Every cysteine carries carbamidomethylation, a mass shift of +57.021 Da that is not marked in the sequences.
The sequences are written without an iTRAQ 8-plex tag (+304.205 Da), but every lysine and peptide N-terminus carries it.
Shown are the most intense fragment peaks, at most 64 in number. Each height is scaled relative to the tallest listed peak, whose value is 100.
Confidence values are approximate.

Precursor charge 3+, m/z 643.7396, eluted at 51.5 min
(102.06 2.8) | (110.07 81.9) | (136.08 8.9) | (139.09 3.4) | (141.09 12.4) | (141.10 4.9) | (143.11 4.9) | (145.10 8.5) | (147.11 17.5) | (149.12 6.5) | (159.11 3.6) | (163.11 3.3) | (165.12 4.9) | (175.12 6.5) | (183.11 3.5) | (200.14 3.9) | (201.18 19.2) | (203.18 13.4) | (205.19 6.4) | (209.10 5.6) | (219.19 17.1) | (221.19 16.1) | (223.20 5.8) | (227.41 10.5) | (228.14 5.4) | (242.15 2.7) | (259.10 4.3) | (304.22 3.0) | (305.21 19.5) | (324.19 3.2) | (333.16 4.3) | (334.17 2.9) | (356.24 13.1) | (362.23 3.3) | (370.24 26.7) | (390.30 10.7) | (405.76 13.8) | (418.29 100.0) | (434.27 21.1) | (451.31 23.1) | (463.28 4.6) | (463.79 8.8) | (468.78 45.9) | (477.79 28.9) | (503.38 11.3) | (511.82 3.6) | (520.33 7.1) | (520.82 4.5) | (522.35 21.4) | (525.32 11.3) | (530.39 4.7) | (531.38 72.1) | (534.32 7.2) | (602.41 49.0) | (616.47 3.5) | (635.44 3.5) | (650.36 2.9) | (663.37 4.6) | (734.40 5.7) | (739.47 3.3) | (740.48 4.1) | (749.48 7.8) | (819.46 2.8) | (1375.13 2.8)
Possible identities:
1) LIAHAGSLLNLAK - firm, 99%
Mods: only the fixed ones | Elemental formula: C74[13C]14H153N23[15N]2O22 | Precursor mass error: -3.2 ppm | Backbone bonds with an ion: 12 of 12 | Residues whose order the peaks leave open: none
Interpreted peaks:
(102.06 2.8) "unknown" | (110.07 81.9) "immonium H" | (136.08 8.9) "unknown" | (139.09 3.4) "unknown" | (141.09 12.4) "unknown" | (141.10 4.9) "unknown" | (143.11 4.9) "unknown" | (145.10 8.5) "unknown" | (147.11 17.5) "unknown" | (149.12 6.5) "unknown" | (159.11 3.6) "unknown" | (163.11 3.3) "unknown" | (165.12 4.9) "unknown" | (175.12 6.5) "unknown" | (183.11 3.5) "unknown" | (200.14 3.9) "unknown" | (201.18 19.2) "unknown" | (203.18 13.4) "unknown" | (205.19 6.4) "unknown" | (209.10 5.6) "unknown" | (219.19 17.1) "unknown" | (221.19 16.1) "unknown" | (223.20 5.8) "unknown" | (227.41 10.5) "unknown" | (228.14 5.4) "unknown" | (242.15 2.7) "unknown" | (259.10 4.3) "unknown" | (304.22 3.0) "unknown" | (305.21 19.5) "intact tag" | (324.19 3.2) "unknown" | (333.16 4.3) "unknown" | (334.17 2.9) "unknown" | (356.24 13.1) "unknown" | (362.23 3.3) "unknown" | (370.24 26.7) "b4 2+" | (390.30 10.7) "a1" | (405.76 13.8) "b5 2+" | (418.29 100.0) "b1" | (434.27 21.1) "b6 2+" | (451.31 23.1) "y1" | (463.28 4.6) "unknown" | (463.79 8.8) "unknown" | (468.78 45.9) "b7-H2O 2+" | (477.79 28.9) "b7 2+" | (503.38 11.3) "a2" | (511.82 3.6) "unknown" | (520.33 7.1) "unknown" | (520.82 4.5) "unknown" | (522.35 21.4) "y2" | (525.32 11.3) "b8-H2O 2+" | (530.39 4.7) "unknown" | (531.38 72.1) "b2" | (534.32 7.2) "b8 2+" | (602.41 49.0) "b3" | (616.47 3.5) "unknown" | (635.44 3.5) "y3" | (650.36 2.9) "unknown" | (663.37 4.6) "unknown" | (734.40 5.7) "unknown" | (739.47 3.3) "b4" | (740.48 4.1) "unknown" | (749.48 7.8) "y4" | (819.46 2.8) "unknown" | (1375.13 2.8) "unknown"

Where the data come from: The specimen is from Capra hircus. Sample conditions: strain: Anhui white goat; material: ovary; itraq mix: prepubertal and pubertal ovaries. The peptides result from digestion with trypsin. MS/MS acquired on Q Exactive HF.